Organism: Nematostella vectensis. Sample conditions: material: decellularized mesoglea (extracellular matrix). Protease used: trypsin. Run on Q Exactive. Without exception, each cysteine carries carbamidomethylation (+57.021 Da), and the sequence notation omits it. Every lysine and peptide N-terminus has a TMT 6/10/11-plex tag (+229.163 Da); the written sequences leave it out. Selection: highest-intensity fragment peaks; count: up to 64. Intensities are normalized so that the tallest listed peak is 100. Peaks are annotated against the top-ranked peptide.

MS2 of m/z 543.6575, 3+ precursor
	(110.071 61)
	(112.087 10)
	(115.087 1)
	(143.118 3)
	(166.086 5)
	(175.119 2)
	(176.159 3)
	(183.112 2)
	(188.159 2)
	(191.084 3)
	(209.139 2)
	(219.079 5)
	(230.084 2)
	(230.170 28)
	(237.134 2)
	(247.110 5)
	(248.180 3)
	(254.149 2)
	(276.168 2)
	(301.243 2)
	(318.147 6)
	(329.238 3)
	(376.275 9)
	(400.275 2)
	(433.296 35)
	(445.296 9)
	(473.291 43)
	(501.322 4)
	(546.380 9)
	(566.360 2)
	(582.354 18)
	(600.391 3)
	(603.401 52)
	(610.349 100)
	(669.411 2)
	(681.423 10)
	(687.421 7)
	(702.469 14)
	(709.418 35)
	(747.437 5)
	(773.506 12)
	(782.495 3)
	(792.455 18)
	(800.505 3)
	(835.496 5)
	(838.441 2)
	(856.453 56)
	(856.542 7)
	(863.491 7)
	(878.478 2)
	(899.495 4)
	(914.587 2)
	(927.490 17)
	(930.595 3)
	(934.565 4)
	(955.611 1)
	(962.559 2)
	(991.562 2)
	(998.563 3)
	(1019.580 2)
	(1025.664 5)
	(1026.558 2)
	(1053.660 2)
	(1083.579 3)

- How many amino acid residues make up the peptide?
  Residue count: 12.

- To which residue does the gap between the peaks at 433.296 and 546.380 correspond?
  Taking the difference yields 113.084, in agreement with leucine or isoleucine (L/I), residue mass 113.084.

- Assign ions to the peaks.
  immonium H	110.071
internal M[+15.9949]A-CO	191.084
internal VH-CO	209.139
internal M[+15.9949]A	219.079
intact tag	230.170
internal VH	237.134
internal VM[+15.9949]	247.110
internal VM[+15.9949]A	318.147
y1	376.275
y2	433.296
a3	445.296
b3	473.291
y3	546.380
a4	582.354
y4	603.401
b4	610.349
a5	681.423
y5	702.469
b5	709.418
y6	773.506
b6-CH4SO	792.455
b6-H2O	838.441
b6	856.453
y7-CH4SO	856.542
b7-CH4SO	863.491
a7	899.495
b7	927.490
y8-CH4SO	955.611
b8-CH4SO	962.559
a8	998.563
b9-CH4SO	1019.580
b8	1026.558
b9	1083.579

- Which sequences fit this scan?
  1) SGVHVM[+15.9949]AVGIGK (0.99)

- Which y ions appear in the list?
  y1, y2, y3, y4, y5 and y6.